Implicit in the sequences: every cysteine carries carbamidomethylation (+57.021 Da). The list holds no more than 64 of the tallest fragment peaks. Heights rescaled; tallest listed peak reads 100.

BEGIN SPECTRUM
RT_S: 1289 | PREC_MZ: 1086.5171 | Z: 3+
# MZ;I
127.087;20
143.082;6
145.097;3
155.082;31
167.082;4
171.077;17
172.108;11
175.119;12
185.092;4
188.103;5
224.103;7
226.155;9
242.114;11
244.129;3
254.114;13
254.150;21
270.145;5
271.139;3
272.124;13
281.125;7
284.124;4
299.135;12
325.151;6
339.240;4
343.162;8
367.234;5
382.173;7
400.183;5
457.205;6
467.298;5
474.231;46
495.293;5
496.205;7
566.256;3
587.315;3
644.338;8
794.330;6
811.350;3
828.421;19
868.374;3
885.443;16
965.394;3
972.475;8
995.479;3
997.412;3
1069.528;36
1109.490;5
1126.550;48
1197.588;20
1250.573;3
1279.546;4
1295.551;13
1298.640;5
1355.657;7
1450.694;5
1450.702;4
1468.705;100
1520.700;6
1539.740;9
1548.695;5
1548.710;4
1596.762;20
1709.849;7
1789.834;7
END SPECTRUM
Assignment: GPSGPP[Oxidation]GP[Oxidation]DGNKGEP[Oxidation]GVLGAP[Oxidation]GTAGPSGPSGLP[Oxidation]GER - 40%; GPSGP[Oxidation]P[Oxidation]GPDGNKGEP[Oxidation]GVLGAP[Oxidation]GTAGPSGPSGLP[Oxidation]GER - 5%; something unlisted - 55%
The site of the modification is ambiguous.
Neutral mass: 3256.529 Da
What each peak is (best match): y1 +R = 175.12, y4 +P[Oxidation]GE = 474.23, y5 +L = 587.32, y6 +G = 644.34, y8 +PS = 828.42, y9 +G = 885.44, y10 +S = 972.48, y11 +P = 1069.53, y12 +G = 1126.55, y13 +A = 1197.59, y14 +T = 1298.64, y15 +G = 1355.66, y16 +P[Oxidation] = 1468.71, y17 +A = 1539.74, y18 +G = 1596.76, y19 +L = 1709.85, b2 +GP = 155.08, b3 +S = 242.11, b4 +G = 299.14, b7 +PP[Oxidation]G = 566.26, b9 +P[Oxidation]D = 794.33, b11 +GN = 965.39, b14 +KGE = 1279.55, b17 +P[Oxidation]GV = 1548.70, b20 +LGA = 1789.83, y4-NH3 = 457.21, y16-H2O = 1450.69, b3-H2O = 224.10, b4-H2O = 281.13, a2 = 127.09, a4 = 271.14, a17 = 1520.70, internal P[Oxidation]G-CO = 143.08, internal PS-H2O = 167.08, internal P[Oxidation]G = 171.08, internal PS = 185.09, internal P[Oxidation]GT-H2O = 254.11, internal P[Oxidation]GV = 270.15, internal P[Oxidation]GT = 272.12, internal P[Oxidation]GP[Oxidation] = 284.12, internal GPP[Oxidation]G = 325.15, internal AP[Oxidation]GT = 343.16, internal P[Oxidation]GTAG = 400.18, internal PP[Oxidation]GP[Oxidation]D = 496.21

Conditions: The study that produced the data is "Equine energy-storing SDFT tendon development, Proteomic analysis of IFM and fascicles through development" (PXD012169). The sample analysed here came from Equus caballus. Sample details: material: superficial digital flexor tendon fascicles; time: 1-2 years. enzyme=trypsin. Mass spectrometer: Q Exactive.